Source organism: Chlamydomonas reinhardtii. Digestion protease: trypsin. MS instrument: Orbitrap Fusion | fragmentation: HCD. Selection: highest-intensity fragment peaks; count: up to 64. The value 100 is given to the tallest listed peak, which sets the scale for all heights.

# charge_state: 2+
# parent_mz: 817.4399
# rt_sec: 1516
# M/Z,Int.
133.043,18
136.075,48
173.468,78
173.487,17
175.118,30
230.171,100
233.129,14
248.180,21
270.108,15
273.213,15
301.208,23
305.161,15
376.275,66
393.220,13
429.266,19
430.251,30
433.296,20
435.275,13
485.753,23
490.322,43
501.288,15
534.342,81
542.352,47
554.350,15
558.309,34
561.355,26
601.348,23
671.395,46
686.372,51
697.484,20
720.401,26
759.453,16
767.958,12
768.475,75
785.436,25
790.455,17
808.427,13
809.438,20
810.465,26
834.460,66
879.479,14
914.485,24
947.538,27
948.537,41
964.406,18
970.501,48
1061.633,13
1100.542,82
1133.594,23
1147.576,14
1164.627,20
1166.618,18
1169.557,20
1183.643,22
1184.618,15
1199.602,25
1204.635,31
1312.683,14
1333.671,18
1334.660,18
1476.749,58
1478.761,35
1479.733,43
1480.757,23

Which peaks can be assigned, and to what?
175.12 -> y(1), 230.17 -> whole tag, 273.21 -> a(1), 301.21 -> b(1), 305.16 -> y(2)-NH3, 430.25 -> b(2), 435.28 -> y(3), 501.29 -> b(3), 534.34 -> y(4), 558.31 -> b(4), 686.37 -> b(5), 720.40 -> y(6), 785.44 -> b(6), 808.43 -> parent-H2O(2+), 914.49 -> b(7), 1100.54 -> b(9), 1133.59 -> y(10), 1199.60 -> b(10), 1204.64 -> y(11), 1312.68 -> b(11), 1333.67 -> y(12)

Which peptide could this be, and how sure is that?
(+229.16)-AEAGQVEADVLFR (prob. 99%)